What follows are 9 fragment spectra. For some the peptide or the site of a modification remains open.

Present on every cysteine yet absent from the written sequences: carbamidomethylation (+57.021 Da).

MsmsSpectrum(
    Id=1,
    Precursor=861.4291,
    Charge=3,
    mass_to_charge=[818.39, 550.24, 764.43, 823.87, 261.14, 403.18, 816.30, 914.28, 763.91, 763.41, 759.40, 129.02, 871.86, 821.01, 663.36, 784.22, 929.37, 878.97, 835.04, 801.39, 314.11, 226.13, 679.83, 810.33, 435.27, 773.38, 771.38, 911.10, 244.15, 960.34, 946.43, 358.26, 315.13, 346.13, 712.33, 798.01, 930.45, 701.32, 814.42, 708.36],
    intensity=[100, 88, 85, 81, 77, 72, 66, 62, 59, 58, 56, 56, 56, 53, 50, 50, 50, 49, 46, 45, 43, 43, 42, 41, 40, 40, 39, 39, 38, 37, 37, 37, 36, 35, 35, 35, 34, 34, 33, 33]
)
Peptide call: LN[+0.9840]GGKDDDLLSGGASQDKFIFAANK
Reliability: 85%
Assignments:
m/z 129.02: y1-H2O
m/z 261.14: y2
m/z 314.11: y3-H2O
m/z 403.18: y4
m/z 550.24: y5
m/z 663.36: y6
m/z 701.32: b15^2+ or b7
m/z 771.38: y15^2+
m/z 810.33: y7
m/z 816.30: b8
m/z 929.37: b9
m/z 930.45: b9 13C
m/z 960.34: b19^2+

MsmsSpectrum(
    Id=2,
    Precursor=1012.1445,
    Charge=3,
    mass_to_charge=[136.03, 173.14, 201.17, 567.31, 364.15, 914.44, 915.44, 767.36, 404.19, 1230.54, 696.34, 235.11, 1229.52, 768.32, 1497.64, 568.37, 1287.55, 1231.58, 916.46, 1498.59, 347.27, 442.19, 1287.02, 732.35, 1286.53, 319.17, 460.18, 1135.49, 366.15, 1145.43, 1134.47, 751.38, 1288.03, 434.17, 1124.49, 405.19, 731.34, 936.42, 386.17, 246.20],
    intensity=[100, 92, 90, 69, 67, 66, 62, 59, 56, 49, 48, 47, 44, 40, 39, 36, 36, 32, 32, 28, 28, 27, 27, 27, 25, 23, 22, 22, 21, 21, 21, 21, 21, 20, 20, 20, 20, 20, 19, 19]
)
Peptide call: SIYVGNLSYDVTQDDLSEVFAEYGTVK with a sodium ion in place of a proton (+21.982 Da); the site is not settled
Reliability: 40%
Assignments:
m/z 136.03: immonium Y
m/z 173.14: a2
m/z 201.17: b2
m/z 246.20: y2
m/z 347.27: y3
m/z 364.15: b3
m/z 386.17: y4-H2O
m/z 404.19: y4
m/z 405.19: y4 13C
m/z 567.31: y5
m/z 696.34: y6
m/z 767.36: y7
m/z 914.44: y8
m/z 1124.49: y10-H2O
m/z 1134.47: b10
m/z 1135.49: y20-H2O^2+
m/z 1229.52: y11
m/z 1287.02: y23^2+

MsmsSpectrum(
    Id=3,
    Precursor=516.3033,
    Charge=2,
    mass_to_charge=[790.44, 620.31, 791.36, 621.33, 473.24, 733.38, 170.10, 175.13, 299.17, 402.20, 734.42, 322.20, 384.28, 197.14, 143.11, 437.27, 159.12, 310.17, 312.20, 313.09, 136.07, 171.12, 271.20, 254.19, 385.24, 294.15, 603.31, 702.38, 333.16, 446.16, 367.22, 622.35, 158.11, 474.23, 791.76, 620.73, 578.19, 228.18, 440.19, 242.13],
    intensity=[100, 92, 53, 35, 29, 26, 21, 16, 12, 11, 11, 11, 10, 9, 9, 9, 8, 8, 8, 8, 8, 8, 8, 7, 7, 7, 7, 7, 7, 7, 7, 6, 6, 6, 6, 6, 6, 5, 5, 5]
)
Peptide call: AGLGLFANLR
Reliability: 99%
Assignments:
m/z 158.11: y1-NH3
m/z 175.13: y1
m/z 242.13: b3
m/z 299.17: b4
m/z 367.22: y6^2+
m/z 384.28: y3-H2O or a5
m/z 402.20: y3
m/z 473.24: y4
m/z 474.23: y4 13C
m/z 603.31: y5-NH3
m/z 620.31: y5
m/z 733.38: y6
m/z 734.42: y6 13C
m/z 790.44: y7
m/z 791.36: y7 13C

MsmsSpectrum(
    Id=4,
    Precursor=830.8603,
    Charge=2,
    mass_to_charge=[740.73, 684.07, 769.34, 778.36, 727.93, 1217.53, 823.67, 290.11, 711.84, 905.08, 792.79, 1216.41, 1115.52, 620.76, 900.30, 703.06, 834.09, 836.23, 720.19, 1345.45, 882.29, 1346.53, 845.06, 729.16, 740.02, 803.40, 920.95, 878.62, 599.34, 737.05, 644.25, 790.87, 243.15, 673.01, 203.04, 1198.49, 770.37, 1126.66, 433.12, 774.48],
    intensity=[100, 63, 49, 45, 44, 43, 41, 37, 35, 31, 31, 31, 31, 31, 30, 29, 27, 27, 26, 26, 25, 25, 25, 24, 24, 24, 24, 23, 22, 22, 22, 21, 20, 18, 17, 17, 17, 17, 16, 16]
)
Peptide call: TTIETSQMSNYDDR
Reliability: 99%
Assignments:
m/z 203.04: b2
m/z 290.11: y2
m/z 769.34: y6
m/z 770.37: y6 13C
m/z 882.29: y7-H2O
m/z 900.30: y7
m/z 1115.52: y9
m/z 1198.49: y10-H2O
m/z 1216.41: y10
m/z 1345.45: y11
m/z 1346.53: y11 13C

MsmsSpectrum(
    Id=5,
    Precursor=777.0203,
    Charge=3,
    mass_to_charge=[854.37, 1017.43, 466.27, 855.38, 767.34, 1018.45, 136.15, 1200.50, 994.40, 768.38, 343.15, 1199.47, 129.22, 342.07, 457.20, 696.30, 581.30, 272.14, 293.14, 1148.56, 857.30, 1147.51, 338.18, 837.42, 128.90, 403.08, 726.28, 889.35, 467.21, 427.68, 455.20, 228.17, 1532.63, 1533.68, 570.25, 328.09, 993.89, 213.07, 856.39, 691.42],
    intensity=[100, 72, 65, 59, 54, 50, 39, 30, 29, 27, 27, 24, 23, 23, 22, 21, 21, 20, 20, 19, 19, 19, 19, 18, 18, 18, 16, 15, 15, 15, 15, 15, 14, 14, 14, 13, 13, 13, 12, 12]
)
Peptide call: VKDPDELN[+0.9840]GDDIYSADDYRK
Reliability: 85%
Assignments:
m/z 136.15: immonium Y
m/z 228.17: b2
m/z 343.15: b3
m/z 427.68: y7^2+
m/z 457.20: b8^2+
m/z 466.27: y3
m/z 467.21: y3 13C
m/z 581.30: y4
m/z 696.30: y5
m/z 767.34: y6
m/z 768.38: y6 13C
m/z 837.42: y7-NH3
m/z 854.37: y7
m/z 855.38: y7 13C
m/z 994.40: y17^2+
m/z 1017.43: y8
m/z 1018.45: y8 13C
m/z 1199.47: b11
m/z 1532.63: y13
m/z 1533.68: y13 13C

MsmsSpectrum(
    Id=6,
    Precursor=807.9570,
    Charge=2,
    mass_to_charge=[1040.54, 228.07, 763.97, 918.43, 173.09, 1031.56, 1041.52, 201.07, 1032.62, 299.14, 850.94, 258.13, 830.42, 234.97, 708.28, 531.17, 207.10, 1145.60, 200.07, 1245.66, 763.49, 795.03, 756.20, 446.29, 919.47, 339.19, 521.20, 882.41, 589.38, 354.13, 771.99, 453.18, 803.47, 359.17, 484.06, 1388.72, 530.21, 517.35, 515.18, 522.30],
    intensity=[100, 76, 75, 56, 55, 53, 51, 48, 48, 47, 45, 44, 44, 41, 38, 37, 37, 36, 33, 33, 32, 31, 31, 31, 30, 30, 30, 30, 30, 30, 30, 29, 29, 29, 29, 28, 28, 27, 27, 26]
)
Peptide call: VQAATLIN[+0.9840]SQAASLVK
Reliability: 98%
Assignments:
m/z 200.07: a2
m/z 228.07: b2
m/z 299.14: b3
m/z 359.17: y3
m/z 446.29: y4
m/z 453.18: b5-H2O
m/z 517.35: y5
m/z 803.47: y8
m/z 882.41: b9-NH3
m/z 918.43: y9
m/z 919.47: y9 13C
m/z 1031.56: y10
m/z 1245.66: y12

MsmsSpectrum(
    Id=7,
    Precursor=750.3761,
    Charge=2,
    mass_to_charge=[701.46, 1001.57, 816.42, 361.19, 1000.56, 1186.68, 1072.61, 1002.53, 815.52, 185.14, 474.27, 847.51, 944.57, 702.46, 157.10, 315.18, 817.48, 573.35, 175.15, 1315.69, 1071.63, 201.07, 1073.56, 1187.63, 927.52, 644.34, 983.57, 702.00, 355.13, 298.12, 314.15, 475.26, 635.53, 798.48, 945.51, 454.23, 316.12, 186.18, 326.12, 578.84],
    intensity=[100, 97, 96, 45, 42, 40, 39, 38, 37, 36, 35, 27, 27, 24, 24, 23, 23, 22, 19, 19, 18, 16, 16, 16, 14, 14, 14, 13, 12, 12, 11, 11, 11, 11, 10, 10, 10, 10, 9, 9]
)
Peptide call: IAENAGQN[+0.9840]GAVIGER
Reliability: 85%
Competing matches: IAEN[+0.9840]AGQNGAVIGER (confidence 5%); IAENAGQ[+0.9840]NGAVIGER (confidence 5%)
Same sequence; the site is what is uncertain.
Assignments under the best match:
m/z 157.10: a2 or y1-H2O
m/z 175.15: y1
m/z 185.14: b2
m/z 314.15: b3
m/z 361.19: y3
m/z 474.27: y4
m/z 475.26: y4 13C
m/z 573.35: y5
m/z 644.34: y6
m/z 701.46: y7
m/z 798.48: y8-H2O
m/z 816.42: y8
m/z 817.48: y8 13C
m/z 927.52: b10
m/z 944.57: y9
m/z 945.51: y9 13C
m/z 983.57: y10-H2O
m/z 1001.57: y10
m/z 1002.53: y10 13C
m/z 1072.61: y11
m/z 1073.56: y11 13C
m/z 1186.68: y12
m/z 1187.63: y12 13C
m/z 1315.69: y13

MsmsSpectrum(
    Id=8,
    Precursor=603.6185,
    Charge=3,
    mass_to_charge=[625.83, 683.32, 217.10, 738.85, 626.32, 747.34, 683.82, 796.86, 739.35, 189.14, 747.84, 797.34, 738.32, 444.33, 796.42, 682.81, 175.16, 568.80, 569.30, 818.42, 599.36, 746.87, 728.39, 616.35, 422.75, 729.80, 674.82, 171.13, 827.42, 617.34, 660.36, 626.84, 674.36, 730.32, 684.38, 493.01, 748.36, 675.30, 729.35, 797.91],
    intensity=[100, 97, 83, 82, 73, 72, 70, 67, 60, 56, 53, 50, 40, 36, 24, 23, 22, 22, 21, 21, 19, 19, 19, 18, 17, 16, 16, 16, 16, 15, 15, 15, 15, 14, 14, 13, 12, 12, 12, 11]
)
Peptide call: SEVQNN[+0.9840]YEVEGDLRR
Reliability: 45%
Competing matches: SEVQN[+0.9840]NYEVEGDLRR (confidence 45%); SEVQ[+0.9840]NNYEVEGDLRR (confidence 5%)
Same sequence; the site is what is uncertain.
Assignments under the best match:
m/z 175.16: y1
m/z 189.14: a2
m/z 217.10: b2
m/z 422.75: y7^2+
m/z 444.33: y3
m/z 568.80: y9^2+
m/z 599.36: y5-NH3
m/z 616.35: y5
m/z 625.83: b11^2+
m/z 674.36: b12-H2O^2+ or y11-H2O^2+
m/z 683.32: y11^2+ or b12^2+
m/z 728.39: y6-NH3
m/z 747.34: y12^2+
m/z 796.86: y13^2+
m/z 827.42: y7-NH3

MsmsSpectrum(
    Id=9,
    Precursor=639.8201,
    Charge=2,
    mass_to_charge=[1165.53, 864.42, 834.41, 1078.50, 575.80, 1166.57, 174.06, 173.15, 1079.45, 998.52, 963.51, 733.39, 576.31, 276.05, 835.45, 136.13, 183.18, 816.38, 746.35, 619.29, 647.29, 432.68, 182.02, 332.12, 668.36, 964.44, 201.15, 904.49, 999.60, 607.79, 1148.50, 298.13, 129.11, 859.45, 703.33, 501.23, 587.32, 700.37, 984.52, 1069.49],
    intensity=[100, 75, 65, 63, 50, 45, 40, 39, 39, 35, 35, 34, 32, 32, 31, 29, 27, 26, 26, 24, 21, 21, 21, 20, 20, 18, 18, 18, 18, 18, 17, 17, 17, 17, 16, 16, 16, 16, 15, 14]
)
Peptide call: ISDETNRPIAY
Reliability: 99%
Assignments:
m/z 136.13: immonium Y
m/z 173.15: a2
m/z 182.02: y1
m/z 183.18: b2-H2O
m/z 201.15: b2
m/z 298.13: b3-H2O
m/z 619.29: y5
m/z 733.39: y6
m/z 816.38: b7
m/z 834.41: y7
m/z 835.45: y7 13C
m/z 963.51: y8
m/z 964.44: y8 13C
m/z 1078.50: y9
m/z 1079.45: y9 13C
m/z 1148.50: y10-NH3
m/z 1165.53: y10
m/z 1166.57: y10 13C

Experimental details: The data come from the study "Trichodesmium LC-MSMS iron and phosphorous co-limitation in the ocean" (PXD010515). Source species: Trichodesmium erythraeum IMS101. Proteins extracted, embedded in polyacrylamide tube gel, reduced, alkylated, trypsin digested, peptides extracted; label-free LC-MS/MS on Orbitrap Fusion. Sample details: strain: IMS101. Proteins were cut into peptides with trypsin. Acquisition instrument: Orbitrap Fusion. Fragment masses are of low resolution, good to about 0.5 m/z.